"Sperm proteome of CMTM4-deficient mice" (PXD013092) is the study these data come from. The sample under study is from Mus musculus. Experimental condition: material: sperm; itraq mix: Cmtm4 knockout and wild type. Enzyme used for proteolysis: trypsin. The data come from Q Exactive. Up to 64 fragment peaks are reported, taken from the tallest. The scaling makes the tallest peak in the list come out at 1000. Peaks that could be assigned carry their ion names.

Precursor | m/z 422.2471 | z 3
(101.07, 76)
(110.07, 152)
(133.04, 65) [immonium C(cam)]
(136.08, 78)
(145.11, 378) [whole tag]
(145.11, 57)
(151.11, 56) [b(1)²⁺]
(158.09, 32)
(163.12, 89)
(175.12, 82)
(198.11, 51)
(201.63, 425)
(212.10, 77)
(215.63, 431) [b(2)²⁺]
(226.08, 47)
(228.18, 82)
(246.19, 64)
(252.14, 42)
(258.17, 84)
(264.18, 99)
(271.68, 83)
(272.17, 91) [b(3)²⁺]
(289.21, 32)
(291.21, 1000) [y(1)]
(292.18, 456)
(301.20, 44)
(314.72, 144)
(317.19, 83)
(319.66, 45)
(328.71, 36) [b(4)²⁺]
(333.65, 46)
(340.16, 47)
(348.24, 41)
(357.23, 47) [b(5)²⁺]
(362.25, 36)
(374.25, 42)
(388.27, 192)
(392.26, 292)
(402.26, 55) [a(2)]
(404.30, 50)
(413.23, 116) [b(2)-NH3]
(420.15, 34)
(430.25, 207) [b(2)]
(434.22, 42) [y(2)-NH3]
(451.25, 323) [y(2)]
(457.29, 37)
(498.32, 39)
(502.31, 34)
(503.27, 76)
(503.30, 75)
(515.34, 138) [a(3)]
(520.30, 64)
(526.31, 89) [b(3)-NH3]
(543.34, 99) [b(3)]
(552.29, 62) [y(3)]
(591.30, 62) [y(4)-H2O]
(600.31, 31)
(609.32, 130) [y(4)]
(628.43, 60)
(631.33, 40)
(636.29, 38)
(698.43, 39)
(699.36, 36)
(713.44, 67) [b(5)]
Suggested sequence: [iTRAQ4plex]-REILGTC[Carbamidomethyl]K[iTRAQ4plex]
Conf.: very strong, 99%
Alternative assignments: none
Chemical formula: C48[13C]6H97N15[15N]2O15S
Theoretical neutral mass: 1263.7213 Da
Error: -1.4 ppm
Share of listed intensity explained: 48%
Cleavages seen: 7 of 7
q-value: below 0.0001
Protein match: Vinculin (Vcl, Q64727)
Location: 319-326
Species: Mus musculus
Order not shown by the fragments: none